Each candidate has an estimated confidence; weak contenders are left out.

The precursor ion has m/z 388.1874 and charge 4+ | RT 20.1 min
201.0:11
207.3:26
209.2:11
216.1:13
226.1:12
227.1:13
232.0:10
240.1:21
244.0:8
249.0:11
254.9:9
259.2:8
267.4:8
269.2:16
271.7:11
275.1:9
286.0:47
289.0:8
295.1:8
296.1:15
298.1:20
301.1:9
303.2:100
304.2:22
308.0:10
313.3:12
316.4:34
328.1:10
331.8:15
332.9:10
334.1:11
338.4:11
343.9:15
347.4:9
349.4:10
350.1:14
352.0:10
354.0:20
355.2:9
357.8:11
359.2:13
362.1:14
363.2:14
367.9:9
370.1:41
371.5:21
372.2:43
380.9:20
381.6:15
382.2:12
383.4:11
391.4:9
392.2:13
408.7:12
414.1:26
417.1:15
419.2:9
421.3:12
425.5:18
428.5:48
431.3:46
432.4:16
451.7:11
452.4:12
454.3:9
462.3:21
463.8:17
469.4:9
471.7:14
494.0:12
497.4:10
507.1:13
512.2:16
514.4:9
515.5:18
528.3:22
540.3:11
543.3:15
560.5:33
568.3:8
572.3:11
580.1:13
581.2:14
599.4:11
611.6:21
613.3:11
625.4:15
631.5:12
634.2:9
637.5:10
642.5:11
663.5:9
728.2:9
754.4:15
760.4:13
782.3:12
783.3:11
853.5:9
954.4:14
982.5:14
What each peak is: 303.2: y2, 316.4: y5++, 380.9: y6++, 392.2: b3, 428.5: y7-H2O++, 431.3: y3, 432.4: y3 isotope, 515.5: y8++, 560.5: y4 or b9++, 580.1: y9++, 631.5: y5, 637.5: y10++, 760.4: y6
Sequences that fit:
1) M(+15.99)EDERIEAEKQR | 99%
Modifications: oxidation on M1; Monoisotopic mass: 1548.7202 Da; Mass error: +0.2 ppm; Share of listed intensity explained: 24%; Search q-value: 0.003; Stretches of unproven order: M1-E2, R5-I6, A8-E9, Q11-R12

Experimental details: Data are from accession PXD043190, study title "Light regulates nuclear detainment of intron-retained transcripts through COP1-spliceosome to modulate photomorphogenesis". The specimen is from Arabidopsis thaliana. Sample conditions: genotype: DCS6 overexpression (YFP tag); treatment: immunoprecipitation bait DCS6 (YFP tag). The protein sample was treated with trypsin for digestion. Instrument: Orbitrap Fusion; fragmentation: HCD. The fragment scans are low resolution (about ±0.5 m/z).